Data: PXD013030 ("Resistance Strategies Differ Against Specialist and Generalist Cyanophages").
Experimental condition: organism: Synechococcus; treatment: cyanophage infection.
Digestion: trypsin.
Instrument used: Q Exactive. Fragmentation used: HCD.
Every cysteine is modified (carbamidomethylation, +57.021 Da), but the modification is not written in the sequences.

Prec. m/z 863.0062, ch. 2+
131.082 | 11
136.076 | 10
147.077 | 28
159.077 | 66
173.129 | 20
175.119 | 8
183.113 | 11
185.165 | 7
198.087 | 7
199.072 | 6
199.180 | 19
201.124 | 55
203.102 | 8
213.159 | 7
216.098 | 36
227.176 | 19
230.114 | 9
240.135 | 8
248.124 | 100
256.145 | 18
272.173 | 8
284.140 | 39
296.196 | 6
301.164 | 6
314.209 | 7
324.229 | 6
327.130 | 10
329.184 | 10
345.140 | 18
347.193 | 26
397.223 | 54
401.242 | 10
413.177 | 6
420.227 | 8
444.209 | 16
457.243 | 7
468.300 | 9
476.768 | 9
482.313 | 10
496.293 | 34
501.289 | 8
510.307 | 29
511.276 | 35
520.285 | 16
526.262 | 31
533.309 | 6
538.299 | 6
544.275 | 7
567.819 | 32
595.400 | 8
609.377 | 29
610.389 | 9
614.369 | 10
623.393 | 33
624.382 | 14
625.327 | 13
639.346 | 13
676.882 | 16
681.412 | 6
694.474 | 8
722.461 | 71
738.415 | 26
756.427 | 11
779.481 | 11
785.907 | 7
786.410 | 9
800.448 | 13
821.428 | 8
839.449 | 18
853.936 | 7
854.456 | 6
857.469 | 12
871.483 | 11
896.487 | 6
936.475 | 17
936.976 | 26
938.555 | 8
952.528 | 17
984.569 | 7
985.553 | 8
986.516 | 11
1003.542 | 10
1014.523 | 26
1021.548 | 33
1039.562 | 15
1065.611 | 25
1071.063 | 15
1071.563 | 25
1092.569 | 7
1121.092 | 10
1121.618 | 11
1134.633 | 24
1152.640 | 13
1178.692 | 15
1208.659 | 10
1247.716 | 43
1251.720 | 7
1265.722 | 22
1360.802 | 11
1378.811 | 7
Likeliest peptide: LLPWLVGGTGALSIVTGA
Match confidence: confident, 99%
Molecular formula: C81H133N19O22
Calculated monoisotopic mass: 1723.9873 Da
Error: +6.1 ppm
Cleavages seen: 12 of 17
Neutral mass: 1723.998 Da
Order not shown by the fragments: G8-A11, G17-A18
Matched peaks:
248.124: y3
722.461: b6
397.223: internal LPW
1247.716: b13-H2O
216.098: internal GGT
496.293: internal PWLV
623.393: b5
510.307: b4
147.077: y2
347.193: y4
1065.611: b11
1265.722: b13
199.180: a2
227.176: b2
1178.692: b12
779.481: b7
871.483: y10-H2O
1360.802: b14-H2O
329.184: y4-H2O
482.313: a4
401.242: internal SIVT
1003.542: y12
230.114: y3-H2O
595.400: a5
1378.811: b14
198.087: internal GGT-H2O
314.209: internal LSI
324.229: b3
296.196: internal LSI-H2O